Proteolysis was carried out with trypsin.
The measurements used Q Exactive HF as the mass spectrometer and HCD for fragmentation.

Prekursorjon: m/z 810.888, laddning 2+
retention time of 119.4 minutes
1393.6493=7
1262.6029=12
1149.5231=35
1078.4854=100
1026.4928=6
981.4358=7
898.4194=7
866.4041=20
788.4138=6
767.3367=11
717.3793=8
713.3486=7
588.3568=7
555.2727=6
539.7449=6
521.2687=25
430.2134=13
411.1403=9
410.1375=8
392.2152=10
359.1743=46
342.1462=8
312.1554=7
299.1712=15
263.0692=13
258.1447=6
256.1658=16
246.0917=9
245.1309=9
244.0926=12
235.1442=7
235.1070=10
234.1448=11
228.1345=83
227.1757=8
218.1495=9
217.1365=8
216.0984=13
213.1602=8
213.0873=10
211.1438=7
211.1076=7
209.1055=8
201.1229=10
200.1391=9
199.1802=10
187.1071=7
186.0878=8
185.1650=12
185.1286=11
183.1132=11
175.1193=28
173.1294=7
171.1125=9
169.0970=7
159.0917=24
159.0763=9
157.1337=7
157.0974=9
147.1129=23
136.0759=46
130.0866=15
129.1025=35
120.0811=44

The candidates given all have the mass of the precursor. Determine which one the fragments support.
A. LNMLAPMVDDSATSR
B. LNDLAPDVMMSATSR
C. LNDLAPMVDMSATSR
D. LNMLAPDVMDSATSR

LNMLAPDVMDSATSR, choice D.

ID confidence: very high
Fragment ions:
157.1337	int LA-CO
159.0763	int SA
169.0970	int AP
175.1193	y(1)
185.1286	int LA
200.1391	a(2)
211.1076	b(2)-NH3
213.0873	int PD
217.1365	int ML-CO
228.1345	b(2)
245.1309	int ML
246.0917	int NM
312.1554	int PDV
342.1462	b(3)-NH3
359.1743	b(3)
430.2134	int NMLA
521.2687	y(5)
539.7449	y(10) 2+
767.3367	y(7)
866.4041	y(8)
981.4358	y(9)
1078.4854	y(10)
1149.5231	y(11)
1262.6029	y(12)
1393.6493	y(13)